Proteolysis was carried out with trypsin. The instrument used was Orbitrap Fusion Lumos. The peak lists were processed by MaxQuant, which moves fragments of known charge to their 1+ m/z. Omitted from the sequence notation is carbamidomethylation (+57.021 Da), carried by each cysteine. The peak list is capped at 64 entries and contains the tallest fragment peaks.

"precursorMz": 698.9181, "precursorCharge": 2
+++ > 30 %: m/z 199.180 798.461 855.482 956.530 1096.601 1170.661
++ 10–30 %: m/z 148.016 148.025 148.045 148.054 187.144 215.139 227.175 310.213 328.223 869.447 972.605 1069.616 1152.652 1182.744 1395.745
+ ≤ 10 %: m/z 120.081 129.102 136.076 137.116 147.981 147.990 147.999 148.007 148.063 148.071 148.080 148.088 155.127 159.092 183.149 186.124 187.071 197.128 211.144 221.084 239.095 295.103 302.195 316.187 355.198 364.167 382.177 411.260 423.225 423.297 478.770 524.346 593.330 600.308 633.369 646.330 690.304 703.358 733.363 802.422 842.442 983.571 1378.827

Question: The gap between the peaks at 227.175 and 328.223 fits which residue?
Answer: Between the peaks lies a gap of 101.048, matching threonine (T), for which the residue mass is 101.048.

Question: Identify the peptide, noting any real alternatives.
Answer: IITLTGPTNAIFK(+8.01)
Probability correct: 99%
Alternatives: none close

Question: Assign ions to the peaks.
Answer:
155.127: y1
302.195: y2
798.461: y7
855.482: y8
956.530: y9
478.770: y9++
1069.616: y10
1170.661: y11
227.175: b2
328.223: b3
137.116: y1-H2O
1152.652: y11-H2O
633.369: y12-H2O++
310.213: b3-H2O
423.297: b4-H2O
524.346: b5-H2O
199.180: a2
187.144: IT-CO internal
197.128: IT-H2O internal
215.139: IT internal
316.187: TLT internal
120.081: immonium F

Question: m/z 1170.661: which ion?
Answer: The peak at m/z 1170.661 is the ion y11, which here means the last 11 residues (TLTGPTNAIFK), charge 1+.

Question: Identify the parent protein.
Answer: Poly(rC)-binding protein 1 (PCBP1, Q15365), residues 58 to 70.

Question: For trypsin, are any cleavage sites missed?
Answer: None present.

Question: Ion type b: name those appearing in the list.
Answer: b2 and b3.